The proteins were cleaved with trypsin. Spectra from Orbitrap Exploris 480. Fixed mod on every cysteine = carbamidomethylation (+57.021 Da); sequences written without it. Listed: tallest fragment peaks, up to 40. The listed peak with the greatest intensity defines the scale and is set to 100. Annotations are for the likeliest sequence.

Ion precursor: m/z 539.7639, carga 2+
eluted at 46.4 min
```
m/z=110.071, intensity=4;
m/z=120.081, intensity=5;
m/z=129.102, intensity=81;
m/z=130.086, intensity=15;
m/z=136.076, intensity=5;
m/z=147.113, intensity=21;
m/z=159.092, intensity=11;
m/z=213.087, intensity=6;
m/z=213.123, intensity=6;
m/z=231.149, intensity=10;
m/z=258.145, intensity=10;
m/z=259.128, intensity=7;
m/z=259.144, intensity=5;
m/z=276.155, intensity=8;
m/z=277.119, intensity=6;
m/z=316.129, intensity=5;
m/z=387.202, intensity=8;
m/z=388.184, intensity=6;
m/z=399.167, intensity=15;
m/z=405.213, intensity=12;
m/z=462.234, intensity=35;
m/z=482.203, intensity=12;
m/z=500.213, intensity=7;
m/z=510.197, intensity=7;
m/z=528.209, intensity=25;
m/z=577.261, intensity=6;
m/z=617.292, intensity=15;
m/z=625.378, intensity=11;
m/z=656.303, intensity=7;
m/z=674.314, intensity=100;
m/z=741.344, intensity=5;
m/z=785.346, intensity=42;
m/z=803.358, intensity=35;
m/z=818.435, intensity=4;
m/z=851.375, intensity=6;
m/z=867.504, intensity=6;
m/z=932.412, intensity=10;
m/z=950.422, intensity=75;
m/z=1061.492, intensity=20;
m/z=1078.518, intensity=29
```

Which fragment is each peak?
  147.113 y1
  276.155 y2
  462.234 y3
  577.261 y4
  674.314 y5
  950.422 y7
  405.213 b3
  617.292 b5
  932.412 b7
  129.102 y1-18
  130.086 y1-17
  258.145 y2-18
  259.128 y2-17
  656.303 y5-18
  785.346 y6-18
  259.144 b2-17
  387.202 b3-18
  388.184 b3-17
  1078.518 precursor
  213.087 internal-PD
  277.119 internal-FE
  316.129 internal-WE
  399.167 internal-PDW
  528.209 internal-EPDW
  120.081 F immonium
  159.092 W immonium

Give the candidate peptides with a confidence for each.
KFEPDWEK (prob. 99%)

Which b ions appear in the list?
b3, b5 and b7.